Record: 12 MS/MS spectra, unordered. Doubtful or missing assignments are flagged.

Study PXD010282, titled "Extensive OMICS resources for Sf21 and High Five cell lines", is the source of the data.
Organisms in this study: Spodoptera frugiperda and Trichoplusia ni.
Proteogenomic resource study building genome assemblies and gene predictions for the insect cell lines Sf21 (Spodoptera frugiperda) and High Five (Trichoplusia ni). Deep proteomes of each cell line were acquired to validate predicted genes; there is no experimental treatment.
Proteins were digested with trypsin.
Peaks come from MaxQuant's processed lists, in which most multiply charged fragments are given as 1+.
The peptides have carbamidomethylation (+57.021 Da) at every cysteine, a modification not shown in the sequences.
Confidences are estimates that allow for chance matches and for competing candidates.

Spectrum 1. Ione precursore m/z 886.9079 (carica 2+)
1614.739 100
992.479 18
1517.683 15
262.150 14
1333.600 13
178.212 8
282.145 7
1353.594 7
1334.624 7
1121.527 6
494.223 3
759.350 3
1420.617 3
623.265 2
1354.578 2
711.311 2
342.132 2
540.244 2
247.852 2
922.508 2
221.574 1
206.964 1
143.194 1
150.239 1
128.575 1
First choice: SAPPSPDEPGQAVYDSR
Probability correct: 0.99
Intensity explained: 84%; Order not shown by the fragments: S1-A2, P6-D7, P9-V13, Y14-D15, S16-R17
Assigned peaks: y2 = 262.150; internal-PPS = 282.145; internal-PDE = 342.132; internal-PPSPD = 494.223; y4 = 540.244; internal-PPSPDE = 623.265; y14(2+) = 759.350; y9 = 992.479; y10 = 1121.527; y12 = 1333.600; y13 = 1420.617; y14 = 1517.683; y15 = 1614.739

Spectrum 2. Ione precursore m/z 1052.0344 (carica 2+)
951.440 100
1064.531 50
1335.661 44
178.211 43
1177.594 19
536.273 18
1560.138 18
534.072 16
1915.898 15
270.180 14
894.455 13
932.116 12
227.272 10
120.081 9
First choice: GVIFSTYSALIGETQSSNTK
Probability correct: 0.90
Intensity explained: 67%; Order not shown by the fragments: G1-I3, F4-Y7, S8-A9, G12-Q15, S16-K20
Assigned peaks: Imm-F = 120.081; b3 = 270.180; y5 = 536.273; y9 = 951.440; y10 = 1064.531; y11 = 1177.594; y13 = 1335.661

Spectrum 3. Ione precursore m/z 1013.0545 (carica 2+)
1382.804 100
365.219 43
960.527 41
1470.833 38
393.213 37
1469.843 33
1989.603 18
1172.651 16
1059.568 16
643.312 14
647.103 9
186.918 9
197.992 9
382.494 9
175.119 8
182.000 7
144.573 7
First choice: [Gln->pyro-Glu]-QPALYSPLLVSNLATLADR
Probability correct: 0.90
Intensity explained: 75%; Order not shown by the fragments: Q1-L4, P7-L8, S11-D18
Assigned peaks: y1 = 175.119; a4 = 365.219; b4 = 393.213; b6 = 643.312; y9 = 960.527; y10 = 1059.568; y11 = 1172.651; y13 = 1382.804; y14 = 1469.843

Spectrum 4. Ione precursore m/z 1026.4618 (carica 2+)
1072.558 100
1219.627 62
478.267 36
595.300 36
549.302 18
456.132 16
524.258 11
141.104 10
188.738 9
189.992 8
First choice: GEDGDMEVFPAFHAAPFSK
Probability correct: 0.60
Other candidates: anything else (confidence 0.40)
Assigned peaks: b5-H2O = 456.132; y4 = 478.267; internal-PAFHA = 524.258; y5 = 549.302; internal-PAFHAA = 595.300; y10 = 1072.558; y11 = 1219.627

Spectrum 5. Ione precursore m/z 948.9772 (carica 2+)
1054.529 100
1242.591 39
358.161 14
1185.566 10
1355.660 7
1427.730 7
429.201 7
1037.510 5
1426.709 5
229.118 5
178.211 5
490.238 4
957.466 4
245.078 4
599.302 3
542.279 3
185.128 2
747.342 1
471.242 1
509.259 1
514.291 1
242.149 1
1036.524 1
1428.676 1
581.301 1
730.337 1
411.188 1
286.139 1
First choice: LDEIALGMPPLQEGNSGR
Probability correct: 0.99
Intensity explained: 91%; Order not shown by the fragments: L1-D2, P10-L11, Q12-E13, G14-R18
Assigned peaks: internal-IA = 185.128; b2 = 229.118; internal-LQ = 242.149; internal-DE = 245.078; b3 = 358.161; internal-DEIA = 429.201; b4 = 471.242; y5 = 490.238; a5 = 514.291; b5 = 542.279; y7 = 747.342; y9 = 957.466; y10-H2O = 1036.524; y10-NH3 = 1037.510; y10 = 1054.529; y11 = 1185.566; y12 = 1242.591; y13 = 1355.660; y14 = 1426.709

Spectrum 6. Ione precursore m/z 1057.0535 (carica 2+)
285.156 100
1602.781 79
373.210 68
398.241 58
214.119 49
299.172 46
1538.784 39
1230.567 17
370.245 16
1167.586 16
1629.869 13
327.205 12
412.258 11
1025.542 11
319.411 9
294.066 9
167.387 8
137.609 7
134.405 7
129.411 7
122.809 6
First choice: VNAILPGFIDTPM[Oxidation]ANAVPEK
Probability correct: 0.90
Intensity explained: 79%; Order not shown by the fragments: V1-N2, P6-V17, P18-K20
Assigned peaks: b2 = 214.119; b3 = 285.156; internal-NAI = 299.172; a4 = 370.245; y3 = 373.210; b4 = 398.241; internal-NAIL = 412.258; y15-CH4SO = 1538.784; y15 = 1602.781

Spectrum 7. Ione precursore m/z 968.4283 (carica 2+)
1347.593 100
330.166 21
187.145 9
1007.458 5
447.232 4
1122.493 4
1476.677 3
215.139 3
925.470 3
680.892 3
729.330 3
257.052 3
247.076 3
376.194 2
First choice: TLDMQPQDTGSWEASNR
Probability correct: 0.90
Intensity explained: 93%; Order not shown by the fragments: T1-L2, M4-Q5, P6-Q7, T9-E13, S15-R17
Assigned peaks: a2 = 187.145; b2 = 215.139; internal-DM = 247.076; b3 = 330.166; y3 = 376.194; y4 = 447.232; y13-H2O(2+) = 729.330; y9 = 1007.458; y10 = 1122.493; y12 = 1347.593

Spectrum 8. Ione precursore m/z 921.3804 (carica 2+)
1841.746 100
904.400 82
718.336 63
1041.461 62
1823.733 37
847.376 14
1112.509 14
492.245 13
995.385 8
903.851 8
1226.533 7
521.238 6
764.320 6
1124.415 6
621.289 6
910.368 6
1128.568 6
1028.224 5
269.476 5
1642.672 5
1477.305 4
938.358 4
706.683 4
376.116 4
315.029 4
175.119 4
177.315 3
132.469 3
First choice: AQDGEDNAHGEPEESTR
Probability correct: 0.99
Intensity explained: 83%; Order not shown by the fragments: A1-Q2, G4-D6, E14-T16
Assigned peaks: y1 = 175.119; y4 = 492.245; y9(2+) = 521.238; y5 = 621.289; y6 = 718.336; y14(2+) = 764.320; y7 = 847.376; y8 = 904.400; a9 = 910.368; b9 = 938.358; b10 = 995.385; y9 = 1041.461; y10 = 1112.509; b11 = 1124.415; y11 = 1226.533; y15 = 1642.672; p = 1841.746

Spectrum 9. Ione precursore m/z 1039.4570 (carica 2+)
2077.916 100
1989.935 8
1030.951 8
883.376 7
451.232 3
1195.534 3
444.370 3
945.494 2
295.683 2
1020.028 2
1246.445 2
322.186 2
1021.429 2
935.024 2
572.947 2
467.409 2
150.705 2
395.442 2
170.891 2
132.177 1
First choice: YGVFRQEAEDSETDEFR
Probability correct: 0.60
Other candidates: anything else (confidence 0.40)
Assigned peaks: y2 = 322.186; y3 = 451.232; y7 = 883.376; p-NH3(2+) = 1030.951; b10 = 1195.534; p = 2077.916

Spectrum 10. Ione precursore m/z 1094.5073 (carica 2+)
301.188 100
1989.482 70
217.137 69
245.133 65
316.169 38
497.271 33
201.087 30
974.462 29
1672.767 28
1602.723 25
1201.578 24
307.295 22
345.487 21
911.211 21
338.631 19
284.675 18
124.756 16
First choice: MLAEAASGDVNIDLDNEEPGK
Probability correct: 0.60
Other candidates: anything else (confidence 0.40)
Assigned peaks: internal-AE = 201.087; a2 = 217.137; b2 = 245.133; y3 = 301.188; b3 = 316.169; y16 = 1672.767

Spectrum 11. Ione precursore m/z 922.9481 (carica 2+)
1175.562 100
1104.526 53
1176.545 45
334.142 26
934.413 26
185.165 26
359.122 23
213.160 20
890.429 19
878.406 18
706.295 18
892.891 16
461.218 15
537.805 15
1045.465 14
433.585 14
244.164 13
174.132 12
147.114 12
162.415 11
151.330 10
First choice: LVENDVAGIDINMGCPK
Probability correct: 0.99
Intensity explained: 60%; Order not shown by the fragments: L1-V2, E3-V6, G8-I9, D10-I11, N12-M13, G14-C15
Assigned peaks: y1 = 147.114; a2 = 185.165; b2 = 213.160; y2 = 244.164; internal-END = 359.122; y4 = 461.218; y6 = 706.295; y8 = 934.413; y10 = 1104.526; y11 = 1175.562

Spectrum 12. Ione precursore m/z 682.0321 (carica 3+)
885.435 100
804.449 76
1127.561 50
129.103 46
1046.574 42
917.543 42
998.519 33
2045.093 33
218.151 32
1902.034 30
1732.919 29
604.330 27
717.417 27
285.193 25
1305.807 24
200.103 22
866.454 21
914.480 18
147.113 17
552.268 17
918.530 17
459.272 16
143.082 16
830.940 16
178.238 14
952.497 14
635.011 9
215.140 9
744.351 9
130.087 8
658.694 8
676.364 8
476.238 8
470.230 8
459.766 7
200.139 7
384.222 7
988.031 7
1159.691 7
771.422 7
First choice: AAGLAKEEDIELSLKEEAK
Probability correct: 0.99
Intensity explained: 73%; Order not shown by the fragments: K6-D9
Assigned peaks: y1-H2O = 129.103; y1-NH3 = 130.087; b2 = 143.082; y1 = 147.113; b3 = 200.103; y2-H2O = 200.139; y2 = 218.151; b5 = 384.222; y8(2+) = 459.272; y4 = 476.238; y5 = 604.330; p-NH3(3+) = 676.364; y6 = 717.417; y7 = 804.449; y14(2+) = 830.940; y15(2+) = 866.454; b9 = 885.435; y16-NH3(2+) = 914.480; y8 = 917.543; b10 = 998.519; y9 = 1046.574; b11 = 1127.561; y17 = 1902.034